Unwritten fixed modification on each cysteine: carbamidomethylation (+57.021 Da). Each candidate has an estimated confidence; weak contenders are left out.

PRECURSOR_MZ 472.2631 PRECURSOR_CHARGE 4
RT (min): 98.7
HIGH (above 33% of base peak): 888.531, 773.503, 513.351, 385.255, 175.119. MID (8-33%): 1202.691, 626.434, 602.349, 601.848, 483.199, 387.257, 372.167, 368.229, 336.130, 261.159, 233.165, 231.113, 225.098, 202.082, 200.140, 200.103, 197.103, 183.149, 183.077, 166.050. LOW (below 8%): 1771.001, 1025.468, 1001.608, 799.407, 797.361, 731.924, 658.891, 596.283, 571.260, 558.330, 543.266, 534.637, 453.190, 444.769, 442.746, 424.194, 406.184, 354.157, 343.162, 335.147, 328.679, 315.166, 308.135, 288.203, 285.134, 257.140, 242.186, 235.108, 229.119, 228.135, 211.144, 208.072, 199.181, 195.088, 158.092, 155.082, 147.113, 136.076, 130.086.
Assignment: AQSHFLSNLDFLKPIR
Assignment confidence: 99%
Formula: C87H136N24O23
Theoretical neutral mass: 1885.0210 Da
Matched intensity: 77%
Cleavages seen: 13 of 15
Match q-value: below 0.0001
Protein: P-type phospholipid transporter (LOC127354138, A0A8C4HAU3)
Precursor neutral mass: 1885.023 Da
Order taken from the database: A1-Q2, S3-H4
Fragment annotation: y1 +R (175.119), y2 +I (288.203), y3 +P (385.255), y4 +K (513.351), y5 +L (626.434), y6 +F (773.503), y6(2+) (387.257), y7 +D (888.531), y7(2+) (444.769), y8 +L (1001.608), y9(2+) +N (558.330), y10 +S (1202.691), y10(2+) (601.848), y12(2+) +FL (731.924), b2 +AQ (200.103), b4 +SH (424.194), b5 +F (571.260), y1-NH3 (158.092), y3-NH3 (368.229), b2-NH3 (183.077), b4-H2O (406.184), a5 (543.266), PI-CO internal (183.149), SH-CO internal (197.103), NL-CO internal (200.140), SN internal (202.082), PI internal (211.144), SH internal (225.098), NL internal (228.135), LD internal (229.119), FL-CO internal (233.165), LK internal (242.186), HF-CO internal (257.140), FL internal (261.159), HF internal (285.134), LSN internal (315.166), NLD internal (343.162), SHF-H2O internal (354.157), SHF internal (372.167)

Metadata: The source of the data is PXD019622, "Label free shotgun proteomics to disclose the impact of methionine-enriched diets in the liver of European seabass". organism=Dicentrarchus labrax. The sample: material: liver; time: 85 days of feeding. The proteins underwent trypsin digestion. MS/MS acquired on Q Exactive.